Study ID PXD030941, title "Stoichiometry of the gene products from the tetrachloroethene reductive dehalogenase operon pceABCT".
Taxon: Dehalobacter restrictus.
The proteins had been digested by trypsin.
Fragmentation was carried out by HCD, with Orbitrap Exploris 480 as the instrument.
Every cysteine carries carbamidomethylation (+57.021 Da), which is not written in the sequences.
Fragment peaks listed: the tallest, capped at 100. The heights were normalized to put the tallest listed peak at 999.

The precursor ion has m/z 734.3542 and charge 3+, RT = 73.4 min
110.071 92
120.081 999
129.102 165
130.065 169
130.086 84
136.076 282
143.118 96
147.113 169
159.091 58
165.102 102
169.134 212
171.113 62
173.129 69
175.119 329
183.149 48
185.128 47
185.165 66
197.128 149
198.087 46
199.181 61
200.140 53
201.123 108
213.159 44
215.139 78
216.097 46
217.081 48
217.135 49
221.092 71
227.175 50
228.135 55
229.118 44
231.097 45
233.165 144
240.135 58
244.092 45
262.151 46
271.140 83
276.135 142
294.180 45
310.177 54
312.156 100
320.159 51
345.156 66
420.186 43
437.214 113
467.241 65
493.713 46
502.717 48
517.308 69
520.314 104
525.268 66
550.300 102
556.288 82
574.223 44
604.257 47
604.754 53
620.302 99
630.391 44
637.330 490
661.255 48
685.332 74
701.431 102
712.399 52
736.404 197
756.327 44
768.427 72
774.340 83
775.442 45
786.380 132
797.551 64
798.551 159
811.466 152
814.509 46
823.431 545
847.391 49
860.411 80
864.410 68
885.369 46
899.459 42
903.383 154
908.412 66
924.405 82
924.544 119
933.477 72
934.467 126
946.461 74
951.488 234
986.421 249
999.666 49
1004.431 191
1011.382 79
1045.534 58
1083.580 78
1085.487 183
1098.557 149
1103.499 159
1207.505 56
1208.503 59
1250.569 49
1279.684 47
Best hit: TDGYHSLETVFQSVSLFDR
How sure: 0.99
PTMs: none
Molecular formula: C98H145N25O33
Explained intensity: 54%
Cleavages seen: 14 of 18
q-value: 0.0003
Measured neutral mass: 2200.041 Da
Order not fixed by the main ion series: T1-D2, G3-H5, F17-D18
Annotation:
imm H	110.07
imm F	120.08
imm Y	136.08
internal-SL-CO	173.13
y(1)	175.12
internal-QS-H2O	198.09
internal-SL	201.12
internal-QS	216.10
b(2)	217.08
internal-GY	221.09
internal-ET	231.10
internal-FQ	276.14
y(3)-NH3	420.19
y(3)	437.21
y(8)-H2O^2	467.24
b(9)-H2O^2	493.71
b(9)^2	502.72
y(4)	550.30
b(5)	574.22
y(5)-NH3	620.30
y(5)	637.33
b(6)	661.26
y(6)	736.40
b(7)-H2O	756.33
b(7)	774.34
y(7)	823.43
b(8)-H2O	885.37
b(8)	903.38
y(8)-H2O	933.48
y(8)-NH3	934.47
y(8)	951.49
b(9)-H2O	986.42
b(9)	1004.43
b(10)-H2O	1085.49
y(9)	1098.56
b(10)	1103.50
b(11)	1250.57